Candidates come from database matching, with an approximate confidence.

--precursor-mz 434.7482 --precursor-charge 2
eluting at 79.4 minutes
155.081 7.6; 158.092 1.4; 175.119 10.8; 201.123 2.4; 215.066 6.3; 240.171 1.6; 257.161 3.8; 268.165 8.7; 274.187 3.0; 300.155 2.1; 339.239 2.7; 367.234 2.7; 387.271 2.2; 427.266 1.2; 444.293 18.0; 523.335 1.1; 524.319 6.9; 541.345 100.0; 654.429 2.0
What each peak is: int(PG) 155.08, y1-NH3 158.09, y1 175.12, b2 215.07, y2-NH3 257.16, int(LPG) 268.17, y2 274.19, a3 300.16, int(PGIV) 367.23, y3 387.27, y4-NH3 427.27, y4 444.29, y5-NH3 524.32, y5 541.35, y6 654.43
Likeliest peptide: [Acetyl]-GDLPGIVR
How sure: 0.99
Modifications: acetylation on the N-terminus; Error: +0.5 ppm; Intensity explained: 96%; Bonds covered: 6 of 7; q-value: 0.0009

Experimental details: Material from Rattus norvegicus was analysed. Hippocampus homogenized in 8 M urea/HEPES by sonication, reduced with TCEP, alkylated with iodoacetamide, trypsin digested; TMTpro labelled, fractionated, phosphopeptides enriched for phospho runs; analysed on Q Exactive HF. Sample details: material: hippocampus; time: young adult (8 weeks old at start); tmt mix: ethanol gavage and water gavage rats; fraction: 8. The enzyme used for digestion was trypsin. Note that the instrument was Q Exactive HF.